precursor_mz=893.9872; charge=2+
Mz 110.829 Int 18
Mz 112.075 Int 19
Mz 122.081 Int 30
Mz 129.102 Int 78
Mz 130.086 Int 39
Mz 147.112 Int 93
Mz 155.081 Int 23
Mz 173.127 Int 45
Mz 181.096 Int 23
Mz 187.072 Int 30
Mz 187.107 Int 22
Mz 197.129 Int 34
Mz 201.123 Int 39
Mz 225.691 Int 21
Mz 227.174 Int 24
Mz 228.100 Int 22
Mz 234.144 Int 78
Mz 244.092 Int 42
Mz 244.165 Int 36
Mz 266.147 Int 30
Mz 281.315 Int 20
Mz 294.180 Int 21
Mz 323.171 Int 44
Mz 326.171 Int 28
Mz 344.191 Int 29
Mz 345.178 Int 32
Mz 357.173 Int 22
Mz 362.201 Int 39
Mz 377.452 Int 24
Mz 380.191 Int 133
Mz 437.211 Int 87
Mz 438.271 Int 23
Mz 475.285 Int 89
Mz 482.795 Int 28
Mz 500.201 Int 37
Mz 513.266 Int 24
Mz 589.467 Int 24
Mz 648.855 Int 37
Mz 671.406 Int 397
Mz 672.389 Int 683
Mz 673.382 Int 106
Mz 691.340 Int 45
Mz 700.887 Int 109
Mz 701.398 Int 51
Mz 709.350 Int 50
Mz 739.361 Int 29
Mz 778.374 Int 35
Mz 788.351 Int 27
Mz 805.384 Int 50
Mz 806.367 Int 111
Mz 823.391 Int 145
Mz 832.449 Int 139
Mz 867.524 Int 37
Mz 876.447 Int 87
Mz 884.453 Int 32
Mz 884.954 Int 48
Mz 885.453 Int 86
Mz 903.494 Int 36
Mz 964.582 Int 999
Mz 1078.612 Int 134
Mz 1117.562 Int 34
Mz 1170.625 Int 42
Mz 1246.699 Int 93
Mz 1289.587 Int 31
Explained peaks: [(147.112, "y_1+"), (234.144, "y_2+"), (362.201, "y_3+"), (475.285, "y_4+"), (671.406, "y_6+"), (867.524, "y_8+"), (964.582, "y_9+"), (482.795, "y_9++"), (1078.612, "y_10+"), (1246.699, "y_12+"), (672.389, "y_13++"), (700.887, "y_14++"), (201.123, "b_2+"), (709.350, "b_8+"), (823.391, "b_9+"), (129.102, "y_1-H2O+"), (130.086, "y_1-NH3+"), (344.191, "y_3-H2O+"), (345.178, "y_3-NH3+"), (691.340, "b_8-H2O+"), (805.384, "b_9-H2O+"), (806.367, "b_9-NH3+"), (173.127, "a_2+"), (155.081, "int(GP)"), (187.072, "int(GE)"), (197.129, "int(PV)"), (244.092, "int(GEG)"), (266.147, "int(PPA)"), (294.180, "int(PPV)"), (323.171, "int(GPPA)"), (357.173, "int(LGEG)"), (380.191, "int(PPAN)"), (438.271, "int(PVLQ)")]
Top hit: SLGEGPPANPPVPVLQSK (99%)
Modified residues: none
Elemental formula: C80H131N21O25
Error: -1.5 ppm
Explained intensity: 75%
Bonds covered: 12 of 17
Protein: SH3 domain-containing protein 19 (SH3D19, Q5HYK7)
Taxon: Homo sapiens

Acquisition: Material from Homo sapiens was analysed. Recorded for this sample: material: colorectal tissue, microdissected cells (FFPE); clinical group: adenoma. The digesting enzyme was trypsin. Tandem mass spectra were obtained by HCD.